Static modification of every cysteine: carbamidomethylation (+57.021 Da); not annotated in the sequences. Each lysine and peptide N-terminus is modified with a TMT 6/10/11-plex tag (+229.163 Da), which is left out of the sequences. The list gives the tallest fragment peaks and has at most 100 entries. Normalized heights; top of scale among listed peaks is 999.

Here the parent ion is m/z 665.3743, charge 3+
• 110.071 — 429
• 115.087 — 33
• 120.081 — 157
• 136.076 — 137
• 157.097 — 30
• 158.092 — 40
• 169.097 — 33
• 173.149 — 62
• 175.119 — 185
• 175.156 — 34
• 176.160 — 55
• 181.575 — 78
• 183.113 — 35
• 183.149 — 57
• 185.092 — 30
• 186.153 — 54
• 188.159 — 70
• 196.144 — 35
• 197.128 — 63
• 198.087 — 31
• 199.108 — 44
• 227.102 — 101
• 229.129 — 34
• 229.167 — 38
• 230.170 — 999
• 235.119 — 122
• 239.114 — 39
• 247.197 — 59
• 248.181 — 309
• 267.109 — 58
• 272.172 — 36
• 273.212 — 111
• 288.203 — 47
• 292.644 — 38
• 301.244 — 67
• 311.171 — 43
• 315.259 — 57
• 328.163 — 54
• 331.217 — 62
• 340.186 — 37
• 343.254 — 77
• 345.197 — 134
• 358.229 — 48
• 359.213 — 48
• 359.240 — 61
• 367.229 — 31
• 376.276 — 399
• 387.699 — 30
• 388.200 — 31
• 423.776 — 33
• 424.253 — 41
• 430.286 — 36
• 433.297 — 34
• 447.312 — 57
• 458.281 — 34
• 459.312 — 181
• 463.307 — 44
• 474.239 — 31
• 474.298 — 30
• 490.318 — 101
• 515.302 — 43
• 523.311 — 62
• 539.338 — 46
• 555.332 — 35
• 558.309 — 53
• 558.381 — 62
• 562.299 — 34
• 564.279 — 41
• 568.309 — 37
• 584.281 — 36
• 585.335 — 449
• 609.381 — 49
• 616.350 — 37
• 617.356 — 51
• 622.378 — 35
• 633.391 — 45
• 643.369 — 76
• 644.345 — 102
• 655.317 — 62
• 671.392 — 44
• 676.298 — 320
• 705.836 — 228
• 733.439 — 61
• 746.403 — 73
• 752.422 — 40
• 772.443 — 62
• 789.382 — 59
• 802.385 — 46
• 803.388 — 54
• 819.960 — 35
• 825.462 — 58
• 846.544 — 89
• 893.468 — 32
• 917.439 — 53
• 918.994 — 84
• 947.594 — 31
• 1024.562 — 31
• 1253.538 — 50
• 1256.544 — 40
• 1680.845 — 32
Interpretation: DLGEIGRGAYGSVNK
Confidence: strong, 90%
Mods: only the fixed ones
Formula: C81[13C]8H146N22[15N]2O27
Monoisotopic mass: 1993.0998 Da
Precursor mass error: +0.6 ppm
Intensity explained: 26%
Bond coverage: 8 of 14
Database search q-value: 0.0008
Source protein: Dual specificity mitogen-activated protein kinase kinase 4 (Map2k4, P47809)
Order not fixed by the main ion series: I5-R7, G8-Y10, G11-V13
Peak annotations:
m/z 230.170: whole tag
m/z 376.276: y1
m/z 136.076: Imm-Y
m/z 345.197: b1
m/z 644.345: b4
m/z 490.318: y2
m/z 733.439: y5
m/z 825.462: y14 2+
m/z 515.302: b3
m/z 616.350: a4
m/z 430.286: a2
m/z 458.281: b2
m/z 1024.562: y8

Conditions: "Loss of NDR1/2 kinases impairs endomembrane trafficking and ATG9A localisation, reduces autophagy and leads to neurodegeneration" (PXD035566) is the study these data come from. The sample was prepared from Mus musculus. Hippocampus lysis, trypsin digestion, TMT 10-plex labelling, pooling, C18 cleanup, sequential TiO2/Fe-NTA phosphoenrichment (flow-through for total proteome), high-pH reversed-phase fractionation; DDA on Orbitrap Eclipse with HCD MS2 or SPS MS3. Sample conditions: strain: C57BL/6J background; material: hippocampus; time: postnatal day 20; extract: total proteome (phospho-enrichment flow-through), high-pH reversed-phase fraction; tmt mix: 5 control and 5 Ndr1/2 double knockout hippocampi; fraction: high-pH fraction 4. The protein sample was treated with trypsin for digestion. Instrument = Orbitrap Eclipse; fragmentation = HCD.